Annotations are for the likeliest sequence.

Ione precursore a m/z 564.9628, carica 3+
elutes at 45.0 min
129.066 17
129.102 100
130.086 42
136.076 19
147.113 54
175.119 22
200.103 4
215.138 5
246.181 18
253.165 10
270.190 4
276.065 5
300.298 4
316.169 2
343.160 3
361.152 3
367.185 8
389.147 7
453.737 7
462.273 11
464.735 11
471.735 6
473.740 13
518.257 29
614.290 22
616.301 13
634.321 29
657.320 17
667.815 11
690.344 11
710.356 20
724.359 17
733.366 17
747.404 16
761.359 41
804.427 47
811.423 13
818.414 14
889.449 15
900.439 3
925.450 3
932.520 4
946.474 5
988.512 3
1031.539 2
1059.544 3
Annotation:
y1 +K	147.113
y2 +V	246.181
y4 +CL	462.273
y6 +GD	634.321
y7 +L	747.404
y8 +G	804.427
y9 +K	932.520
y15^2	811.423
b2 +AG	129.066
b3 +A	200.103
b6 +ERE	614.290
b7 +F	761.359
b8 +K	889.449
b9 +G	946.474
b9^2	473.740
b10 +L	1059.544
b12^2 +GD	616.301
b13^2 +C	667.815
b14^2 +L	724.359
y1-H2O	129.102
y1-NH3	130.086
b9-H2O^2	464.735
a7	733.366
int(GDC)	276.065
int(CLV)	316.169
int(GLGD)	343.160
int(LGDC)	389.147
First choice: AGAEREFKGLGDCLVK
Certainty: very high
PTMs: none
Formula: C73H121N21O23S
Calculated monoisotopic mass: 1691.8665 Da
Precursor error: +0.0 ppm
Cleavages seen: 12 of 15
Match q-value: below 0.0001
Source protein: ADP/ATP translocase 2 (Slc25a5, P51881)
Position in protein: 148-163
Taxon: Mus musculus
Measured neutral mass: 1691.867 Da

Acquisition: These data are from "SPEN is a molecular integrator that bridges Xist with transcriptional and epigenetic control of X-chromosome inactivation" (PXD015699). organism=Mus musculus. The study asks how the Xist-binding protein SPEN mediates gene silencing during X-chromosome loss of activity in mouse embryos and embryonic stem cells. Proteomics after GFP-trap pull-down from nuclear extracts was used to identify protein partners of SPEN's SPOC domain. Protein cleavage by trypsin. The spectra come from Q Exactive HF-X, and fragmentation was by HCD.